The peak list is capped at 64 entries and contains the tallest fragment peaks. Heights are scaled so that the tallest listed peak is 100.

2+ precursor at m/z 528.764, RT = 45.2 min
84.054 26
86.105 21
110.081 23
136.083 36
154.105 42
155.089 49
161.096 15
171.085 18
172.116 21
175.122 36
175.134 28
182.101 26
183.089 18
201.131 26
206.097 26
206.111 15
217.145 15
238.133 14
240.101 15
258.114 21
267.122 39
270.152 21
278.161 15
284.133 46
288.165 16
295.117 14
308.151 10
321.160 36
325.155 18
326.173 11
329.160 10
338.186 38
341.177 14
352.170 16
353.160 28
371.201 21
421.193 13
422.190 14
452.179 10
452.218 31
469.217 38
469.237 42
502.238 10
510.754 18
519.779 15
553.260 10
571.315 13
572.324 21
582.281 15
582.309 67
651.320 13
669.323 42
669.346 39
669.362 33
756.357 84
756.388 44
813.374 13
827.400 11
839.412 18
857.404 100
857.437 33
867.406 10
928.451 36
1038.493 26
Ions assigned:
321.160	y2-NH3
326.173	y5-H2O²⁺
338.186	y2
469.217	y3
582.309	y4
651.320	y5-H2O
669.346	y5
756.357	y6
839.412	y7-H2O
857.404	y7
928.451	y8
Shortlist:
1. QATSSLMYR (0.99)
Monoisotopic mass: 1055.5070 Da | Matched intensity: 29% | Backbone bonds with an ion: 7 of 8 | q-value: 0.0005 | Protein match: Polyribonucleotide nucleotidyltransferase (pnp, Q9ZK11) | Position in protein: 23-31 | Protein's organism: Helicobacter pylori | Measured neutral mass: 1055.513 Da

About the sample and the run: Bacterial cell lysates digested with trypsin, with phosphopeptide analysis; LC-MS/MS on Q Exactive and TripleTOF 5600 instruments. Experimental condition: organism: Helicobacter pylori. Digestion protease: trypsin.